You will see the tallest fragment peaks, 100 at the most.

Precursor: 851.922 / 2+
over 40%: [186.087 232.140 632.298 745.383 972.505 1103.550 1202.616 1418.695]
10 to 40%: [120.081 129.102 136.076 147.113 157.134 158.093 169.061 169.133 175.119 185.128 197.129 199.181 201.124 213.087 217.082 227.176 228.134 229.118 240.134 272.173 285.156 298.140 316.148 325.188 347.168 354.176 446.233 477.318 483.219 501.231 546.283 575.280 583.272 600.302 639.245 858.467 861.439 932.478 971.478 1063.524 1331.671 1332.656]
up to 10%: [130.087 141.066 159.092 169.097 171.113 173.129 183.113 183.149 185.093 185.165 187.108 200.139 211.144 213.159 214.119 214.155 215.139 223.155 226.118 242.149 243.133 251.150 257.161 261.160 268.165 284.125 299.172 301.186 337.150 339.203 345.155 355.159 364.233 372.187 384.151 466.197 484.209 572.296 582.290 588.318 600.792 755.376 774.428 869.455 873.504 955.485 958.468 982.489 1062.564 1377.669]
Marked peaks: 186.087 b2, 1103.550 y10, 232.140 y2, 745.383 y7, 632.298 y6, 972.505 y9, 1418.695 y13, 1202.616 y11, 175.119 y1, 285.156 b3, 858.467 y8, 1331.671 y12, 483.219 b5-H2O, 227.176 int(II), 446.233 y4, 347.168 y3, 316.148 int(VSE), 169.061 b2-NH3, 600.302 b6, 298.140 int(VSE-H2O), 228.134 int(NI), 583.272 b6-NH3, 201.124 int(EV-CO), 199.181 int(II-CO), 354.176 b4-H2O, 229.118 int(EV), 158.093 a2, 501.231 b5, 217.082 int(SE), 575.280 y5, 200.139 int(NI-CO), 958.468 b9, 187.108 int(VS), 257.161 a3, 484.209 b5-NH3, 372.187 b4, 582.290 b6-H2O, 171.113 int(IG), 214.119 int(NV), 169.097 int(VS-H2O), 955.485 y9-NH3, 355.159 b4-NH3
Suggested sequence: ANVSEVMNIIGEVDGR (99%)
Mods: none
Elemental formula: C70H119N21O26S
Monoisotopic mass: 1701.8356 Da
Matched intensity: 65%
Bonds covered: 14 of 15
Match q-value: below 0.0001
Stretches of unproven order: A1-N2

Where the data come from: The enzyme used for digestion was trypsin. Source instrument: Q Exactive.